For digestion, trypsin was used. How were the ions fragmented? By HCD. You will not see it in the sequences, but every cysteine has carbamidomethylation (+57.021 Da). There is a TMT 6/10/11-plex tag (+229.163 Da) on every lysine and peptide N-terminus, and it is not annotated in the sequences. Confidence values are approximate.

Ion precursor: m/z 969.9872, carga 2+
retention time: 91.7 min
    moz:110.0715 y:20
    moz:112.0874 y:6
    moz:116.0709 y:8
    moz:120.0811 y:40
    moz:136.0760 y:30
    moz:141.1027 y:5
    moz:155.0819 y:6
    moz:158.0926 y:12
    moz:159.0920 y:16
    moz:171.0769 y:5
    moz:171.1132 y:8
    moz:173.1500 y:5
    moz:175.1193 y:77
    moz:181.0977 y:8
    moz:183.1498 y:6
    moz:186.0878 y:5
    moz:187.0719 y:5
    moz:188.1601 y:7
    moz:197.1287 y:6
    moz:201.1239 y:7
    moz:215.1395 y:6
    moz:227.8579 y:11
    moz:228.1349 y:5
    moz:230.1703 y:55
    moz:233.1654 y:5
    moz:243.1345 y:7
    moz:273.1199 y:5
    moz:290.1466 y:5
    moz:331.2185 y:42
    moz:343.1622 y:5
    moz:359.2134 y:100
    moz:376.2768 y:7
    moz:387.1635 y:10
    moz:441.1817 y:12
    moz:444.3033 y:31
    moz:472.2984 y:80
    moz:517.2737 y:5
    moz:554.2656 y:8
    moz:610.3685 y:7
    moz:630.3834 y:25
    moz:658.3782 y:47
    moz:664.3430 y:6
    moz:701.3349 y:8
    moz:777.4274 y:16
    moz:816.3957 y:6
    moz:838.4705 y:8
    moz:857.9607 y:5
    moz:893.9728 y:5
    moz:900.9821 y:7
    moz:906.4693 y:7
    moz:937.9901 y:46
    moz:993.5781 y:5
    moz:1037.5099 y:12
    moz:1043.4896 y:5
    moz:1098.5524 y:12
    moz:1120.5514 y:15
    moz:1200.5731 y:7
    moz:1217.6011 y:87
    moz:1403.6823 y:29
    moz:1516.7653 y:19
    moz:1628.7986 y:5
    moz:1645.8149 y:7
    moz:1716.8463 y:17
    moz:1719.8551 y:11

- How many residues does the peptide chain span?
  13 residues.

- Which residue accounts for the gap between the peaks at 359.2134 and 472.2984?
  A gap of 113.0850 fits leucine or isoleucine (L/I), residue mass 113.0841.

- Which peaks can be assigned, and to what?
  175.1193 y1, 290.1466 y2, 517.2737 y4, 664.3430 y5, 777.4274 y6, 906.4693 y7, 1037.5099 y8, 359.2134 b1, 472.2984 b2, 658.3782 b3, 158.0926 y1-NH3, 273.1199 y2-NH3, 387.1635 y3-NH3, 1120.5514 y9-CH4SO, 1217.6011 y10-CH4SO, 1403.6823 y11-CH4SO, 1516.7653 y12-CH4SO, 838.4705 b5-CH4SO, 1098.5524 b7-CH4SO, 331.2185 a1, 444.3033 a2, 630.3834 a3, 937.9901 precursor-CH4SO++, 215.1395 int EL-CO, 228.1349 int LN, 243.1345 int EL, 343.1622 int LND, 112.0874 R-NH3 immonium, 120.0811 F immonium, 159.0920 W immonium, 230.1703 whole tag

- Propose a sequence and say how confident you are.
  EIWPM(ox)MELFLNDR, 98%

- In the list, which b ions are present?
  b1, b2 and b3.

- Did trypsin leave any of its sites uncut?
  No missed sites.